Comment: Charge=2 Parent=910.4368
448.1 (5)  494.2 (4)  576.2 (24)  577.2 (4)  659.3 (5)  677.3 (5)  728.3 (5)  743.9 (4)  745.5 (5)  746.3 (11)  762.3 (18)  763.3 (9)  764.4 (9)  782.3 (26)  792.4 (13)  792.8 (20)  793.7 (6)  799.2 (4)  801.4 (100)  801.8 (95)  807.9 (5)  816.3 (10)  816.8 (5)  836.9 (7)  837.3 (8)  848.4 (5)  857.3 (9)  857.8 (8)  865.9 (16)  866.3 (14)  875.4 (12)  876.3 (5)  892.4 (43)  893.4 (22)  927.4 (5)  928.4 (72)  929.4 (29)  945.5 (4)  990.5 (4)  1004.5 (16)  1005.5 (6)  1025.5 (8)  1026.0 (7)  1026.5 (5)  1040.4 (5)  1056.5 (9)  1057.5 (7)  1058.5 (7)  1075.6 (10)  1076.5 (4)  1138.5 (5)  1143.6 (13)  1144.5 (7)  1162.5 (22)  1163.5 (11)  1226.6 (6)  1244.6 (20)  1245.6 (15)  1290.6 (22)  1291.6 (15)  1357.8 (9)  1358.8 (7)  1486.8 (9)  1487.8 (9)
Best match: SMPTLQSAELWQESGR
Estimated confidence: 99%
Modifications: none
Mass error: +1.1 ppm
Cleavages seen: 9 of 15
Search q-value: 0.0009
Neutral mass: 1818.859 Da
Specificity: one end was not made by the enzyme
Order not fixed by the main ion series: S1-M2, P3-L5, E13-R16
Assigned peaks:
mz,ion
448.1,y4
576.2,y5
762.3,y6
875.4,y7
1004.5,y8
1075.6,y9
1162.5,y10
1290.6,y11
801.4,y14²⁺
816.3,b8
945.5,b9
1244.6,b11
857.3,y7-H2O
1486.8,y13-H2O
743.9,y13-H2O²⁺
792.4,y14-H2O²⁺
728.3,b7-NH3
927.4,b9-H2O
928.4,b9-NH3
1040.4,b10-H2O
1226.6,b11-H2O
577.2,y5 13C
763.3,y6 13C
876.3,y7 13C
929.4,b9-NH3 13C
1005.5,y8 13C
1076.5,y9 13C
1163.5,y10 13C
1245.6,b11 13C
1291.6,y11 13C
1487.8,y13-H2O 13C

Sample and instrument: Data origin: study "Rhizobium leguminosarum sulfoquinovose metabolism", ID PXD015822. The biological material was derived from Rhizobium cf. leguminosarum. The protein sample was treated with trypsin for digestion. Fragment spectra were generated by CID and measured on LTQ Orbitrap Elite. Fragment tolerance: 0.5 m/z.